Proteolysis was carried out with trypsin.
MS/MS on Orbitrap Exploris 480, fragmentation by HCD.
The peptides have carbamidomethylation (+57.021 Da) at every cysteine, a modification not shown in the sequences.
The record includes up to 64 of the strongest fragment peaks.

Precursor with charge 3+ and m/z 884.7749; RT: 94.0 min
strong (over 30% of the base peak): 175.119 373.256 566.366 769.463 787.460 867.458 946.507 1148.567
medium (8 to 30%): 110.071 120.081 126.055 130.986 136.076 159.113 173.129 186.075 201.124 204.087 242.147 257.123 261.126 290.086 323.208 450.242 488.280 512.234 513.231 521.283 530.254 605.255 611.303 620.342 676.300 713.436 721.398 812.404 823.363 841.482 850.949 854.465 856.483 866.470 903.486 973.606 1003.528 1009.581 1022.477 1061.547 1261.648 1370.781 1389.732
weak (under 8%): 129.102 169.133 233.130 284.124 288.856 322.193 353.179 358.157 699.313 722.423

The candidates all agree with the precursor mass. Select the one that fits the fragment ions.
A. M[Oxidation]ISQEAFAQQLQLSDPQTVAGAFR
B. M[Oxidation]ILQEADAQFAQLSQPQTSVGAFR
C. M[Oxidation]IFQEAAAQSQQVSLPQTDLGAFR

Choice A (M[Oxidation]ISQEAFAQQLQLSDPQTVAGAFR). Compare the matched b and y ions: 16 for A, 4 for B and 4 for C.

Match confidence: very strong
Labelled peaks: 120.08 is immonium F, 175.12 is y1, 233.13 is a2, 261.13 is b2, 322.19 is y2, 450.24 is y4, 521.28 is y5, 605.26 is b5, 620.34 is y6, 676.30 is b6, 721.40 is y7, 823.36 is b7, 946.51 is y9, 1022.48 is b9, 1061.55 is y10, 1148.57 is y11, 1261.65 is y12, 1389.73 is y13